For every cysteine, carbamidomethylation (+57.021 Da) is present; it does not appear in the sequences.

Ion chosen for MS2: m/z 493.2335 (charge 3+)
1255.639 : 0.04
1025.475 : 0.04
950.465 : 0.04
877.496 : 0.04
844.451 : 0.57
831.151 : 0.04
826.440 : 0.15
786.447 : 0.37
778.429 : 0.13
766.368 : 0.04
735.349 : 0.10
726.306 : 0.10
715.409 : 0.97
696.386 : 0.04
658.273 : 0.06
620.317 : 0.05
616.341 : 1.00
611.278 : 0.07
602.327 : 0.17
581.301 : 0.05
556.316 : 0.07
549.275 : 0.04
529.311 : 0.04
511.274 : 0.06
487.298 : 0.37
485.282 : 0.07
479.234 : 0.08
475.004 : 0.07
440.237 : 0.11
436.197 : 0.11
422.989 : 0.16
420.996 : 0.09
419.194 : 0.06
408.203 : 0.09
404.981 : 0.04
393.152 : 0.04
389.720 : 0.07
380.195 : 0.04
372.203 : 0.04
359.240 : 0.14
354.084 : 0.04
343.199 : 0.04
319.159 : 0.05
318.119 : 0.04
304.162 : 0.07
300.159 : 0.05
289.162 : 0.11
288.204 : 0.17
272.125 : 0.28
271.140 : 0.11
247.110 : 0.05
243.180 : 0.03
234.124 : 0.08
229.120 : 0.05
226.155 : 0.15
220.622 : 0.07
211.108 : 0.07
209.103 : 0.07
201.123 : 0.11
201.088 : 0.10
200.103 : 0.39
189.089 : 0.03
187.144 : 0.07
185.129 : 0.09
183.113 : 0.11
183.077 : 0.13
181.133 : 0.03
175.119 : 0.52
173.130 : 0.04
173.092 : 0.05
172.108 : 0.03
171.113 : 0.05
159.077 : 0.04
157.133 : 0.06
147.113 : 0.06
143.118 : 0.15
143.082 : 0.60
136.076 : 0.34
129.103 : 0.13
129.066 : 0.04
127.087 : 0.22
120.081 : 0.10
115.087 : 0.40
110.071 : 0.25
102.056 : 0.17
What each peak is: 175.119: y1, 136.076: Y immonium, 110.071: H immonium, 436.197: y3, 289.162: y2, 735.349: y6, 408.203: b4, 479.234: b5, 485.282: y4-CH4SO, 556.316: y5-CH4SO, 209.103: b2, 620.317: y5, 1025.475: b10-NH3, 549.275: y4
Suggested sequence: AHQAAYTDALM(ox)NR
Estimated confidence: 0.99
Mods: oxidation on M11 | Calculated mass: 1476.6780 Da | Precursor mass error: +0.5 ppm | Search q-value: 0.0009

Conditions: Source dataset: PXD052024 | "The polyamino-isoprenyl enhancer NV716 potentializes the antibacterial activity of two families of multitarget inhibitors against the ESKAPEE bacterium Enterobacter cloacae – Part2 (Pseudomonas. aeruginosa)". Sample from Pseudomonas aeruginosa BWHPSA046. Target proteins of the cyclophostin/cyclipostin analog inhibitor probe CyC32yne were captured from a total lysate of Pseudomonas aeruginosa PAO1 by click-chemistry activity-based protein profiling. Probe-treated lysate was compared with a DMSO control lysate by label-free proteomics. Recorded for this sample: strain: PAO1; material: total cell lysate; extract: streptavidin enrichment of desthiobiotin-clicked proteins. Proteins were cut into peptides with trypsin. What were the spectra measured on? Q Exactive Plus. The peak lists were processed by MaxQuant, which moves fragments of known charge to their 1+ m/z.